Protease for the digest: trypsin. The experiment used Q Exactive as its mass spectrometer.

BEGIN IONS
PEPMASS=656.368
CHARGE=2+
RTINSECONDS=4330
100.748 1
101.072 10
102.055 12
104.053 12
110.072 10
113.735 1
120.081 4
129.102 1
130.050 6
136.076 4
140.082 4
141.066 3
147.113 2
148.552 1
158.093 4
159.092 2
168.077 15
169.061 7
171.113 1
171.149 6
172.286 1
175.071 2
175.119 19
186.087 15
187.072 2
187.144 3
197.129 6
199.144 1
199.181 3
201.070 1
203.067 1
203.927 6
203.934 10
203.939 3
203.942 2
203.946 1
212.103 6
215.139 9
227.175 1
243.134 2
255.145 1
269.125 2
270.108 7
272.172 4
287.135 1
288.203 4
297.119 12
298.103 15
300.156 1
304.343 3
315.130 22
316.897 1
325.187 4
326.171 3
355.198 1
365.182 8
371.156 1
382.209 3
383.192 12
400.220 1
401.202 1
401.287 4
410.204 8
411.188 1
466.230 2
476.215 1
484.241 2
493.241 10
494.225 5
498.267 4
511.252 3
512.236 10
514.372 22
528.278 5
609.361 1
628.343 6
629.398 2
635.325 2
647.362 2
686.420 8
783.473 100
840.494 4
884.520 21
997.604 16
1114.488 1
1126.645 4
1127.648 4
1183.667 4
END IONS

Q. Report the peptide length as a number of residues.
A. 12 amino acid residues.

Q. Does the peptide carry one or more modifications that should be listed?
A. Modifications to report: none.

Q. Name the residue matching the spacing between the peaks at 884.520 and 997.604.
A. Gap of 113.084 observed, consistent with residue mass 113.084 for leucine or isoleucine (L/I).

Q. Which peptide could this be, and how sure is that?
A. QGELTPGDIILR
Conf.: 0.99
Other possibilities: -

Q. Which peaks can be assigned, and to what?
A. 783.473 is y7; 315.130 is b3; 514.372 is y4; 884.520 is y8; 175.119 is y1; 997.604 is y9; 186.087 is b2; 298.103 is b3-17; 168.077 is b2-18; 297.119 is b3-18; 383.192 is internal PGDI; 102.055 is Imm-E; 101.072 is a1; 512.236 is b5-17; 215.139 is internal LT; 410.204 is b4-18; 686.420 is y6; 270.108 is internal PGD; 169.061 is b2-17; 197.129 is internal LT-18; 158.093 is a2; 401.287 is y3; 1183.667 is y11; 1127.648 is y10 isotope; 1126.645 is y10; 288.203 is y2; 511.252 is b5-18; 199.181 is internal II-28; 187.144 is internal LT-28; 187.072 is internal GE; 629.398 is y5; 243.134 is internal EL; 647.362 is p-18^2+; 287.135 is a3; 227.175 is internal II; 411.188 is b4-17; 609.361 is internal PGDIIL; 300.156 is internal GEL; 371.156 is internal TPGD; 401.202 is internal GELT

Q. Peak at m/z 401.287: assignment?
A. That peak, m/z 401.287, is y3: the last 3 residues (ILR), charge 1+.